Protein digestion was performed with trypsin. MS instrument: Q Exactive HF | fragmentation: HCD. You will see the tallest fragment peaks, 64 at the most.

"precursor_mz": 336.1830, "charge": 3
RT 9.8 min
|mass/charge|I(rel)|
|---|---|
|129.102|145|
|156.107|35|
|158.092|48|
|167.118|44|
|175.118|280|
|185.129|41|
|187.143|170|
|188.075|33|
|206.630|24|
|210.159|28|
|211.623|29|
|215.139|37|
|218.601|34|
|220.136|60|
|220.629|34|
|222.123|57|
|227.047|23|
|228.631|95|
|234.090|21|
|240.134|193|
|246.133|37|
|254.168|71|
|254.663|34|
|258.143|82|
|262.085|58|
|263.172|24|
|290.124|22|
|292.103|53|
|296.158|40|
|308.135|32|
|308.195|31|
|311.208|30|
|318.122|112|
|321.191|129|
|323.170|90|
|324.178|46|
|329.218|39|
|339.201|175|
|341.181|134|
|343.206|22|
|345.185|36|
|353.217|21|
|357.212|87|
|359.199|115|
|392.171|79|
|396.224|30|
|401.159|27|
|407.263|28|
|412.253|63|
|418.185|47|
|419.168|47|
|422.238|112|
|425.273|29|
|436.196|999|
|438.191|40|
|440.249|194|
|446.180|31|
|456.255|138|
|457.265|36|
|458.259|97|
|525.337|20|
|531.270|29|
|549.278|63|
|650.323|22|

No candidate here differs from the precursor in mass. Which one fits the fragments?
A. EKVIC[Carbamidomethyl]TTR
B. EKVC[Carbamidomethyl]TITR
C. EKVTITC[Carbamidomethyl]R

C = EKVTITC[Carbamidomethyl]R. b and y ions matched in the spectrum: 4 for A, 4 for B and 8 for C.

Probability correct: 0.99
What each peak is:
175.12: y1
436.20: y3
218.60: y3²⁺
549.28: y4
650.32: y5
258.14: b2
357.21: b3
458.26: b4
158.09: y1-NH3
318.12: y2-NH3
418.19: y3-H2O
419.17: y3-NH3
531.27: y4-H2O
240.13: b2-H2O
339.20: b3-H2O
440.25: b4-H2O
220.63: b4-H2O²⁺
329.22: a3
187.14: internal TI-CO
215.14: internal TI
234.09: internal TC[Carbamidomethyl]-CO
262.09: internal TC[Carbamidomethyl]